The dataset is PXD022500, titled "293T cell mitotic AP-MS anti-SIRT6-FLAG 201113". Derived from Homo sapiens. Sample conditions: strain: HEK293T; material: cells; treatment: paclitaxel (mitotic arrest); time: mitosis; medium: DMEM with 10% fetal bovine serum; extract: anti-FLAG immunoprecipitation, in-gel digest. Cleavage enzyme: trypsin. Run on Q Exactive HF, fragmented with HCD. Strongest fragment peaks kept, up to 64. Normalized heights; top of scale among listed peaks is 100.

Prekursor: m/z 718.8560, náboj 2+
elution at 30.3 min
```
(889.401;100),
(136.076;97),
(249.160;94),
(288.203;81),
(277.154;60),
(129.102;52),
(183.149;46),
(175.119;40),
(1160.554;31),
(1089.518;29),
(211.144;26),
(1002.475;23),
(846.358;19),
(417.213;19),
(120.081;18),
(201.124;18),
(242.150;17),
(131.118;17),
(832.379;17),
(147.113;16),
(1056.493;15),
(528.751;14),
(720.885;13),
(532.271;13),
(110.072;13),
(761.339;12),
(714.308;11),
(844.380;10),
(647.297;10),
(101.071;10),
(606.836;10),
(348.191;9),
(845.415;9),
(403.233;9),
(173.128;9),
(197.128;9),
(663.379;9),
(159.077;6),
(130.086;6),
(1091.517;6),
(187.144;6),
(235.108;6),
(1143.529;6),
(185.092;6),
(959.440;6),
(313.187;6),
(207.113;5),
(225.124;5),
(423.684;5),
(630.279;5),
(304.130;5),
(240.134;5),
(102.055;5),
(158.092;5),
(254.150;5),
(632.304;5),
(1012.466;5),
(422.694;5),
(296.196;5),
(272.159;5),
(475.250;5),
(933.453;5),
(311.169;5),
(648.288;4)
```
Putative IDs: {"LYASLGANDEDIR": "99%"}
Mods: none; Formula: C61H97N17O23; Theoretical neutral mass: 1435.6943 Da; Matched intensity: 64%; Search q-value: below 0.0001; Order taken from the database: L1-Y2
Annotation:
immonium E: 102.055
immonium Y: 136.076
y1-NH3: 158.092
int. AS: 159.077
int. SL-CO: 173.128
y1: 175.119
int. SL: 201.124
int. YA-CO: 207.113
int. YA: 235.108
int. LGA: 242.150
a2: 249.160
int. ASL-H2O: 254.150
int. ASL: 272.159
b2: 277.154
y2: 288.203
b3: 348.191
y3: 403.233
b4-H2O: 417.213
y4: 532.271
y5-NH3: 630.279
y5: 647.297
y6: 761.339
y7: 832.379
y8: 889.401
y9: 1002.475
y10: 1089.518
y11-NH3: 1143.529
y11: 1160.554